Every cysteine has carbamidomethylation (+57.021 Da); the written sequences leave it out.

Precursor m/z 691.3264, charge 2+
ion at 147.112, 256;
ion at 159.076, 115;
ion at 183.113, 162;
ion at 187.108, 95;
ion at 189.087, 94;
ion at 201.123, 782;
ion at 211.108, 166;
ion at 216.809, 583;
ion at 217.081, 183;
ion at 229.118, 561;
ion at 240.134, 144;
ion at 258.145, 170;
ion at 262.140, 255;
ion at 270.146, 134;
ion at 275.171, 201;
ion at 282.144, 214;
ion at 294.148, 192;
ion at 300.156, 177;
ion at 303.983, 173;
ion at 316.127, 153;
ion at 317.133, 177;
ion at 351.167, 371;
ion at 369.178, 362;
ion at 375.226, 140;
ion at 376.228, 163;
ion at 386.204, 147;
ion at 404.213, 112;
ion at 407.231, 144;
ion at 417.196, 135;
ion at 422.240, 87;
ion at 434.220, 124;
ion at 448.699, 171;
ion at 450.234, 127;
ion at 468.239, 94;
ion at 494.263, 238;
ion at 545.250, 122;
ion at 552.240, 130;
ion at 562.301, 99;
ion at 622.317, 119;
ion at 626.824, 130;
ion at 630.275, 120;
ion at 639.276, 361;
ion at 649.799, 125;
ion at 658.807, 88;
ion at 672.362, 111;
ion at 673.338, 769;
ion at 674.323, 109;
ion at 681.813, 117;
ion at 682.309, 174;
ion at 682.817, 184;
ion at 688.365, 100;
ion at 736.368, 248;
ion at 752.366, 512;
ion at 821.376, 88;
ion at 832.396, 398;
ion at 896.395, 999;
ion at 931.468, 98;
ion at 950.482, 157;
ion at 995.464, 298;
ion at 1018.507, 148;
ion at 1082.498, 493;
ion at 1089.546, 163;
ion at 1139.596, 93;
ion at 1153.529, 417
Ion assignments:
y1: 147.112
AS internal: 159.076
SV internal: 187.108
a2: 201.123
b2-H2O: 211.108
b2: 229.118
VAS-H2O internal: 240.134
VAS internal: 258.145
b3-H2O: 282.144
y2: 294.148
b3: 300.156
b4-H2O: 369.178
y3: 407.231
y7++: 448.699
b5-H2O: 468.239
y4: 494.263
y5: 622.317
y6-CH4SO: 672.362
p-NH3++: 682.817
y6: 736.368
y7-CH4SO: 832.396
y7: 896.395
y8-CH4SO: 931.468
y8: 995.464
y9: 1082.498
y10: 1153.529
Rank 1: EVASVCNQSLM[+15.9949]K, secure
Modifications: oxidation on M11
Explained intensity: 50%
Cleavages seen: 10 of 11
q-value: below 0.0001
Measured neutral mass: 1380.638 Da
Residues whose order the peaks leave open: E1-V2

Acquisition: Sample from Bos taurus. Sample details: material: testes parenchyma. The digest was prepared with trypsin. Note that the data were acquired on Q Exactive with HCD fragmentation.